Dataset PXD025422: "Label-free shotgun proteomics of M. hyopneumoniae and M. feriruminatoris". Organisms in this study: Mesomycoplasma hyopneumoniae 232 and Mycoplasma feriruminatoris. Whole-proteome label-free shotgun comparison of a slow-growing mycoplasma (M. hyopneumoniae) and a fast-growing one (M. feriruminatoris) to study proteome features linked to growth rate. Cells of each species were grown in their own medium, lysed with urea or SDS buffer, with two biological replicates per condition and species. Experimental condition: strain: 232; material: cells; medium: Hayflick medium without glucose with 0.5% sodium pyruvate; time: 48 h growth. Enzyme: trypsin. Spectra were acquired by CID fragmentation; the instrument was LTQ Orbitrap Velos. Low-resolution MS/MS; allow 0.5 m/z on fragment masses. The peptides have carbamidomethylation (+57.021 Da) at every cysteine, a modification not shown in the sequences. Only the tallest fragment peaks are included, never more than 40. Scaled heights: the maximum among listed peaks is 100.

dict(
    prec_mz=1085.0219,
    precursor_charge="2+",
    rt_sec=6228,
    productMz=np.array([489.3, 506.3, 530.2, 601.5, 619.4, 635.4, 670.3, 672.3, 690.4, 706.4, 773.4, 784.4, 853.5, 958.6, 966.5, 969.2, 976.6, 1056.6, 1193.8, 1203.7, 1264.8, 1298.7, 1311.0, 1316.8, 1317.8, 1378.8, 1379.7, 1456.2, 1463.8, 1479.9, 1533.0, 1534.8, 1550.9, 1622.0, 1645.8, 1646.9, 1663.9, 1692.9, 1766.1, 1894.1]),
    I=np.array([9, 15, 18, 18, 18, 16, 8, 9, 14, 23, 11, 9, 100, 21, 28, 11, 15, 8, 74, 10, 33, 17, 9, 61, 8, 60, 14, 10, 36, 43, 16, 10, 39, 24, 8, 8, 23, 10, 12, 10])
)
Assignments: 506.3 (y4); 635.4 (y5 +E); 706.4 (y6 +A); 853.5 (y7 +F); 966.5 (y8 +I); 1193.8 (y10 +LN); 1264.8 (y11 +A); 1378.8 (y12 +N); 1479.9 (y13 +T); 1550.9 (y14 +A); 1622.0 (y15 +A); 1692.9 (y16 +A); 619.4 (b6); 690.4 (b7 +A); 976.6 (b10 +TNA); 1203.7 (b12 +LN); 1316.8 (b13 +I); 1463.8 (b14 +F); 1534.8 (b15 +A); 1663.9 (b16 +E); 1894.1 (b18 +TE); 489.3 (y4-NH3); 530.2 (b5-H2O); 601.5 (b6-H2O); 672.3 (b7-H2O); 773.4 (b8-H2O); 958.6 (b10-H2O); 1298.7 (b13-H2O); 1645.8 (b16-H2O); 1317.8 (b13 iso1); 1379.7 (y12 iso1)
ID: EAEFAAATNALNIFAETEEK (almost certain)
Modified residues: none
Chemical formula: C95H145N23O35
Mass error: +0.9 ppm
Bonds covered: 13 of 19
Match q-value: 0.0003
Protein match: Ribonuclease III (rnc, Q600P3)
Species: Mesomycoplasma hyopneumoniae
Precursor neutral mass: 2168.029 Da